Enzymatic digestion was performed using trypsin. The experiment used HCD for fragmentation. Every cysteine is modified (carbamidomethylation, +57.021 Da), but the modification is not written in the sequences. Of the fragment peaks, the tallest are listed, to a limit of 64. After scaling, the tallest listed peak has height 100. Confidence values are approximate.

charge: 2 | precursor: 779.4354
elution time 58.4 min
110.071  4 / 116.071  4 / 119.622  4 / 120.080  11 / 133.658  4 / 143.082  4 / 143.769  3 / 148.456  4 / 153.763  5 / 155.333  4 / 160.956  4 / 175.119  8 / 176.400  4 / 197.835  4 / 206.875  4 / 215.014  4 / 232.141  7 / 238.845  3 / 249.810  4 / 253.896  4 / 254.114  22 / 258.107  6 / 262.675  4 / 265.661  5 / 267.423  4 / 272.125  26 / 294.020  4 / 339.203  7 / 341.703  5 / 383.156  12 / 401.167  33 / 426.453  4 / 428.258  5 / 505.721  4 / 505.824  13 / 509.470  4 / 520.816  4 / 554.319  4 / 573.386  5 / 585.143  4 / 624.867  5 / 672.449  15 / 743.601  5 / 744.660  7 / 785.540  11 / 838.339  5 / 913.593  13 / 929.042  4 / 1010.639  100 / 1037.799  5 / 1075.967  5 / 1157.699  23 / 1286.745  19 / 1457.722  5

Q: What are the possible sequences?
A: [Acetyl]-TQEFPQILTLIGR (confidence 0.99)

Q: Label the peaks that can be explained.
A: y9 = 1010.639, b3 = 401.167, b2 = 272.125, y10 = 1157.699, b2-H2O = 254.114, y11 = 1286.745, y6 = 672.449, y9++ = 505.824, y8 = 913.593, b3-H2O = 383.156, immonium F = 120.080, y7 = 785.540, y1 = 175.119, y2 = 232.141, int(PQI) = 339.203, int(QE) = 258.107, a1 = 116.071

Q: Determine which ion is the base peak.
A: m/z 1010.639 is y9: the last 9 residues (PQILTLIGR), charge 1+.

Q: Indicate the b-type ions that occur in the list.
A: b2 and b3.

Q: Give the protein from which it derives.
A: Endoplasmic reticulum aminopeptidase 1 (ERAP1, Q9NZ08), residues 829 to 841.

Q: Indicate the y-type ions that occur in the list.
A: y1, y2, y6, y7, y8, y9, y10 and y11.